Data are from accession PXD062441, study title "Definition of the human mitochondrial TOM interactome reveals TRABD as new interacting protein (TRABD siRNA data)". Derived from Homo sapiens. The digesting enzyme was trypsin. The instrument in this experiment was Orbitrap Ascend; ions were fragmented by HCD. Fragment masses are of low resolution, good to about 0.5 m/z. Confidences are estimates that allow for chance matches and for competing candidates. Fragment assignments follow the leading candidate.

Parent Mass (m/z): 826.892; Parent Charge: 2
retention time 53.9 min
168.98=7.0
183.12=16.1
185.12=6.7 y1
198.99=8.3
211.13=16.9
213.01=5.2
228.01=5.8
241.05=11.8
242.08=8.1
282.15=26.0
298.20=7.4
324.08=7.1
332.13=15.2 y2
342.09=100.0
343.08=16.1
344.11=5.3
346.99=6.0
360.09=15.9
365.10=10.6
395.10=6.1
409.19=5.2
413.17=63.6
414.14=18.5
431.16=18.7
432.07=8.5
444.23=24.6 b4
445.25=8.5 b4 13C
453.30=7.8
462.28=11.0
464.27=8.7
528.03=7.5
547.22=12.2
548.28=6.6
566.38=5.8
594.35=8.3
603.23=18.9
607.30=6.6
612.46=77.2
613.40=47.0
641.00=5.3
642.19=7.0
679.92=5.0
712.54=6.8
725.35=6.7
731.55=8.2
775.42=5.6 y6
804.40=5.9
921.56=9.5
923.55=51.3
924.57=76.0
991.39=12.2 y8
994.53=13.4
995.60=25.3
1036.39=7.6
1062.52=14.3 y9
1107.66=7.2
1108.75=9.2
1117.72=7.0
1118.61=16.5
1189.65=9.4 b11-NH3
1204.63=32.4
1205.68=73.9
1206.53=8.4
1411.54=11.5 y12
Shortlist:
- LQDSFASETNLDFR(+10), likely, 80%
- something unlisted, unlikely, 20%
Precursor neutral mass: 1651.769 Da